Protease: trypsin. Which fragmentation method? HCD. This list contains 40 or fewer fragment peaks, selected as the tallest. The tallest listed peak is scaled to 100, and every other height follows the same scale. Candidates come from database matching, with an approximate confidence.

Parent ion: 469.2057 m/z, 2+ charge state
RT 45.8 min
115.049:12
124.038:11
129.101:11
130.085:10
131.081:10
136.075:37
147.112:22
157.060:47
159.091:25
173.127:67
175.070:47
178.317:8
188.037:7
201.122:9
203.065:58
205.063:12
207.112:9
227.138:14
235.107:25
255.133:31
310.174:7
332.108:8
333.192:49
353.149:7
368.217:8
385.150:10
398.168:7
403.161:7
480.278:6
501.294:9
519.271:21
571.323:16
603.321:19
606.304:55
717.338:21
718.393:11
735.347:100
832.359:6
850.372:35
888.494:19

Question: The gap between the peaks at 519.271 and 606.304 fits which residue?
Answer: With a residue mass of 87.032, serine (S) matches the gap of 87.033.

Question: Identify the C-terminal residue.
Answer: K, lysine.

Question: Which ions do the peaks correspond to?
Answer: {"y5+": 735.347, "b2+": 203.065, "y4+": 606.304, "y2+": 333.192, "a2+": 175.070, "y6+": 850.372, "immonium W": 159.091, "y1+": 147.112, "y5-H2O+": 717.338, "y3+": 519.271, "y1-H2O+": 129.101, "y1-NH3+": 130.085, "ESW-H2O internal": 385.150, "b3+": 332.108, "ESW internal": 403.161, "y6-H2O+": 832.359}

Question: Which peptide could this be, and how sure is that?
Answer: SDESWWK
P(correct): 0.99

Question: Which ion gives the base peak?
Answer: m/z 735.347 is due to y5+, that is, the last 5 residues (ESWWK), charge 1+.